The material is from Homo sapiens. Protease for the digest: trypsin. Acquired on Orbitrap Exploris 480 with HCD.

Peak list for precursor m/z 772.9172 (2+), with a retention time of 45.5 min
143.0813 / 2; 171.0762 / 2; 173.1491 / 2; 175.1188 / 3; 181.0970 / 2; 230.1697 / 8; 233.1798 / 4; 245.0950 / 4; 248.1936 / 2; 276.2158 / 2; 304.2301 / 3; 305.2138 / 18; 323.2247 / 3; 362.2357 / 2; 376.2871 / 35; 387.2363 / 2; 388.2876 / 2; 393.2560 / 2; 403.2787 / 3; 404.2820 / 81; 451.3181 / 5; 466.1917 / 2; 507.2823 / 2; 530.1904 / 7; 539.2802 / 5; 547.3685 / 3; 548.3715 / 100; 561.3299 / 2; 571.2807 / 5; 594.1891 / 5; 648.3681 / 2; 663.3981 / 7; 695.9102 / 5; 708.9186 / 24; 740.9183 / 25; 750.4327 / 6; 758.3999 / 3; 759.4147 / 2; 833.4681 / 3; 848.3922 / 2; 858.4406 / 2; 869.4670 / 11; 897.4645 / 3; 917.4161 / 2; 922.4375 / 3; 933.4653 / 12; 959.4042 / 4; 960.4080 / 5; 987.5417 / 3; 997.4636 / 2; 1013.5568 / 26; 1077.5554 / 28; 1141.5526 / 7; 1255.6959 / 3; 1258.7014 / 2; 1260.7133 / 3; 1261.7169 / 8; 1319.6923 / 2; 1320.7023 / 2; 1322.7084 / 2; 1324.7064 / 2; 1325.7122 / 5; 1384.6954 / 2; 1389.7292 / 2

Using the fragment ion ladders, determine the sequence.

Precursor (2+) at m/z 772.9172: neutral mass 1543.820 Da.

The y series goes from the C-terminus, and its starting value is water plus a proton (19.018):
y1 451.3181: +432.3003 = K(+304.21)
y2 548.3715: +97.0534 = P
y3 663.3981: +115.0266 = D
y4 750.4327: +87.0346 = S
y5 897.4645: +147.0318 = M(+15.99)
y7 1141.5526: +244.0881 = possibly D + E, or M(+15.99) + P (order not shown)
Remaining mass between the last y ion and MH+: 403.27 = V with the terminal +304.21

b ions in order from the N-terminus, measured from a proton (1.007):
b1 404.2820: +403.2747 = V with the terminal +304.21
b3 648.3681: +244.0861 = possibly D + E, or M(+15.99) + P (order not shown)
b ion 997.4636: +349.0955 = unidentified residues
Last b ion to whole peptide (MH+, less water): 529.35 = possibly K(+304.21) + P (order not shown)

Sequence with mass gaps: (tmtpro)-V[244.0861]M(ox)SDPK(tmtpro).

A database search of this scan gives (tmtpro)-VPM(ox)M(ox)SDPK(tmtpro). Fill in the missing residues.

244.0861 Da is PM(ox), whose residues add up to 244.088.
Calculated mass 1543.824 Da; observed 1543.820 Da.

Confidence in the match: almost certain
Peak labels: 245.0950 [internal PM(ox)], 305.2138 [whole tag], 376.2871 [a1], 404.2820 [b1], 451.3181 [y1], 539.2802 [y7-CH4SO 2+], 548.3715 [y2], 571.2807 [y7 2+], 594.1891 [internal PM(ox)M(ox)SD], 648.3681 [b3], 663.3981 [y3], 740.9183 [p-CH4SO 2+], 750.4327 [y4], 833.4681 [y5-CH4SO], 897.4645 [y5], 933.4653 [b6-CH4SO], 997.4636 [b6], 1077.5554 [y7-CH4SO], 1141.5526 [y7]